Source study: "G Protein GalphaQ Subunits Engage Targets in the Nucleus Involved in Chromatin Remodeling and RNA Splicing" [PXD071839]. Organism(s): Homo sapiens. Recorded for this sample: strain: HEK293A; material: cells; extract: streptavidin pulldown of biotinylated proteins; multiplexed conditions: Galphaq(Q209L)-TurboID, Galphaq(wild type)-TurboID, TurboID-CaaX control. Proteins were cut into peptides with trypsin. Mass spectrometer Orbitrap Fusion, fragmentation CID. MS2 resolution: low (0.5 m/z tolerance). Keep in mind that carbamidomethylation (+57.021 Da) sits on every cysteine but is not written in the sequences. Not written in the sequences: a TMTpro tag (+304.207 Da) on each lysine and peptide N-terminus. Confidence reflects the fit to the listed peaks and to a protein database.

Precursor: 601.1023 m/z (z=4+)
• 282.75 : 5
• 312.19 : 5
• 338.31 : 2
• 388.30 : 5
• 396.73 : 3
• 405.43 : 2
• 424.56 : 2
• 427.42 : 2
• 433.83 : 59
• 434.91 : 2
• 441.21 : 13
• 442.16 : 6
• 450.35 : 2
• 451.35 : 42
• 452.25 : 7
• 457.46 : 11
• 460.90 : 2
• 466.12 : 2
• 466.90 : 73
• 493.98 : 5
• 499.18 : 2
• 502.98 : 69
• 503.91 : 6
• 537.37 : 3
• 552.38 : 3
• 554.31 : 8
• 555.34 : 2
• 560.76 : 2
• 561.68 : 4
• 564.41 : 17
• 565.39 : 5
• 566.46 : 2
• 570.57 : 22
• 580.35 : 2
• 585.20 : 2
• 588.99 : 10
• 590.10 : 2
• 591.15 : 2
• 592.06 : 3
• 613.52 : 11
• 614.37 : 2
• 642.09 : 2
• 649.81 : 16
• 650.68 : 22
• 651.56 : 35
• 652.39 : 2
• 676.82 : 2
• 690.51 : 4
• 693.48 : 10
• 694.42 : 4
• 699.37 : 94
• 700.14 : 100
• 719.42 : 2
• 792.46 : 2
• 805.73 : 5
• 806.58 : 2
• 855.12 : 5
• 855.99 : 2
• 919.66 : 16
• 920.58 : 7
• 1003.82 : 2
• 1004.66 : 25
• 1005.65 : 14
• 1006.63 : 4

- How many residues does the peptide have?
  13 residues in total.

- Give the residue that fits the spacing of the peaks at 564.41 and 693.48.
  Taking the difference yields 129.07, in agreement with glutamate (E), residue mass 129.04.

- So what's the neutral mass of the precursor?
  2400.380 Da, from (m/z − 1.00728) × 4.

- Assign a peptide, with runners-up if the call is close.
  VEGEM(ox)KVPDVEIK (99%)

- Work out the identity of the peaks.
  451.35  y1 +K
564.41  y2 +I
282.75  y2^2+
693.48  y3 +E
1004.66  y6 +PDV
502.98  y6^2+
552.38  y7^2+ +V
649.81  b6^2+
699.37  b7^2+ +V
805.73  b9^2+ +PD
855.12  b10^2+ +V
919.66  b11^2+ +E
452.25  y1 13C
565.39  y2 13C
694.42  y3 13C
1005.65  y6 13C

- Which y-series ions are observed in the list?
  y1, y2, y3, y6 and y7.

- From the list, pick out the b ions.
  b6, b7, b9, b10 and b11.

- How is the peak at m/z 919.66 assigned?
  mz=919.66; ion=b11^2+; description=the first 11 residues (VEGEMKVPDVE), charge 2+

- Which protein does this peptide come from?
  Neuroblast differentiation-associated protein AHNAK (AHNAK, Q09666), residues 1220 to 1232.